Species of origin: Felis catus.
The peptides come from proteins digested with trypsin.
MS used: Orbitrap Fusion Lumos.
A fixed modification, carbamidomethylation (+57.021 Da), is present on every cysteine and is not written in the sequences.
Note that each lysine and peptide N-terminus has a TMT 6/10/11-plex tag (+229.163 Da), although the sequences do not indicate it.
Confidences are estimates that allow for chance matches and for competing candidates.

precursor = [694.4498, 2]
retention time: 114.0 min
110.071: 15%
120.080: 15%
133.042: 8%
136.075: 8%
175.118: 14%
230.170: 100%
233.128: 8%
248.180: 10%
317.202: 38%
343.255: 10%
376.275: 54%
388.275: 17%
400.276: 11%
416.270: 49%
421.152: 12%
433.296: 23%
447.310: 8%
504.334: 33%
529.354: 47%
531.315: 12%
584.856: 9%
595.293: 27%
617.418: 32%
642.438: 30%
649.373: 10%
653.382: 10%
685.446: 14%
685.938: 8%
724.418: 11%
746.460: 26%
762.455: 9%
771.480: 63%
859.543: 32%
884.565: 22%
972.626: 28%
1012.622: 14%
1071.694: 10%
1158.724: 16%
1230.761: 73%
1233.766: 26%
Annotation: y1 376.275; y2 504.334; y3 617.418; y4 746.460; y5 859.543; y6 972.626; y7 1071.694; b1 317.202; b2 416.270; b3 529.354; b4 642.438; b5 771.480; b6 884.565; b7 1012.622; a2 388.275; precursor-H2O++ 685.446; precursor-NH3++ 685.938; intact tag 230.170
Call: SVLLEIQK
Est. probability: 0.99
Formula: C58[13C]8H116N12[15N]2O17; Calculated monoisotopic mass: 1386.8852 Da; Error: -0.1 ppm; Bond coverage: 7 of 7; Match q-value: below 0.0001; Protein match: Phosphoserine aminotransferase (PSAT1, A0ABI7Y154); Residues: 20-27; Species: Felis catus; Neutral mass: 1386.885 Da; Residues whose order the peaks leave open: none